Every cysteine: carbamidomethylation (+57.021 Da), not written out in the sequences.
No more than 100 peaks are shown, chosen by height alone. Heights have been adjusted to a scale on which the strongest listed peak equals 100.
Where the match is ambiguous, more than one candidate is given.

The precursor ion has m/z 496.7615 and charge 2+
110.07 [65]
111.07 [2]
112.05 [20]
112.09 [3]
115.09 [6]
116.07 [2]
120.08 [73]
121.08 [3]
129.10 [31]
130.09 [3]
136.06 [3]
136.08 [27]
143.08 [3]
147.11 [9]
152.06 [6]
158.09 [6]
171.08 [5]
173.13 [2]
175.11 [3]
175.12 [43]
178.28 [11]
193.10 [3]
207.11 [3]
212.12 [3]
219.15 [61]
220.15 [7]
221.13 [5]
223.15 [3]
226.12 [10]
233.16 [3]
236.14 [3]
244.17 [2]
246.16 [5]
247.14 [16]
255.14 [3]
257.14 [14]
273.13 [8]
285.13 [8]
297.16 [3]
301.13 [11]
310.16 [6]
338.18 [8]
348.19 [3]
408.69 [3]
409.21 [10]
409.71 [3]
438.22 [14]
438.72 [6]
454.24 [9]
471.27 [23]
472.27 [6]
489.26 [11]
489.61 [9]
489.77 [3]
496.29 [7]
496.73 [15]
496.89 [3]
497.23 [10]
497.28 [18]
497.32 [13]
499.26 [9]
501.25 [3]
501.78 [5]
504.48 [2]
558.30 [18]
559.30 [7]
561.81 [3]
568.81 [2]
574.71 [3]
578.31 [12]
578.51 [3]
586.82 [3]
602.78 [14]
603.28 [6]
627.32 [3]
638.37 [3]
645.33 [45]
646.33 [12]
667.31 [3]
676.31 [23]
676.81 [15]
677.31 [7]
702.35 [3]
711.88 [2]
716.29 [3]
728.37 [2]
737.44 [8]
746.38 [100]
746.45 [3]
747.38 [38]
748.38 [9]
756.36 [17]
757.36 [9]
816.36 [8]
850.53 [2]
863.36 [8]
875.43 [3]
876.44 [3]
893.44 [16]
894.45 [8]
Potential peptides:
* VFTSSPQAR (very high, 99%)
PTMs: none
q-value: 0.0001
Taxon: Mus musculus
Observed mass: 991.508 Da
Marked peaks: R-NH3 immonium at 112.09, F immonium at 120.08, F immonium 13C at 121.08, y1-NH3+ at 158.09, y1+ at 175.12, a2+ at 219.15, a2+ 13C at 220.15, int PQ at 226.12, y4++ at 236.14, y2+ at 246.16, b2+ at 247.14, int PQA at 297.16, b3+ at 348.19, y8-H2O++ at 438.22, y8-H2O++ 13C at 438.72, y4-NH3+ at 454.24, y4+ at 471.27, y4+ 13C at 472.27, y5+ at 558.30, y5+ 13C at 559.30, y6-H2O+ at 627.32, y6+ at 645.33, y6+ 13C at 646.33, y7-H2O+ at 728.37, y7+ at 746.38, y7+ 13C at 747.38, y7+ 13C2 at 748.38, y8-H2O+ at 875.43, y8-H2O+ 13C at 876.44, y8+ at 893.44, y8+ 13C at 894.45

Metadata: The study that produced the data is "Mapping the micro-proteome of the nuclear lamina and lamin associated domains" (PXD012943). Taxon: Mus musculus. Proteins were proteolysed with trypsin. Acquisition details: instrument LTQ Orbitrap, fragmentation HCD.